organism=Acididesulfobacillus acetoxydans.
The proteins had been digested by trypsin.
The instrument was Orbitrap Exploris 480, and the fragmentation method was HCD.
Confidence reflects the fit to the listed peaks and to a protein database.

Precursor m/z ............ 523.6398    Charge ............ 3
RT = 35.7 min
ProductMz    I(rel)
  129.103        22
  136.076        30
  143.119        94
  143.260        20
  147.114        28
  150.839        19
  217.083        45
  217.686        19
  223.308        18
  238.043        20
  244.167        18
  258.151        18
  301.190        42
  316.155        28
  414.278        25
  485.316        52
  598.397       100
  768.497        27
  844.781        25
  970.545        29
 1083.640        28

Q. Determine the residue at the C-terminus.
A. Lysine, K.

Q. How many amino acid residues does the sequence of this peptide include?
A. The peptide is 16 residues long.

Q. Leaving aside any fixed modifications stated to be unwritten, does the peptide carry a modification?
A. No, none.

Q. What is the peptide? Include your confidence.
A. AVSEVLDSGLLALGPK (prob. 0.99)

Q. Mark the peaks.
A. y1+ (147.114) | y2+ (244.167) | y3+ (301.190) | y4+ (414.278) | y5+ (485.316) | y6+ (598.397) | y8+ (768.497) | y10+ (970.545) | y11+ (1083.640) | b3+ (258.151) | y1-H2O+ (129.103) | a2+ (143.119) | internal SE (217.083) | internal VSE (316.155)

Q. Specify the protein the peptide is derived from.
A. DegT/DnrJ/EryC1/StrS aminotransferase family (DEACI_2080, A0A8S0W5I1), residues 16 to 31.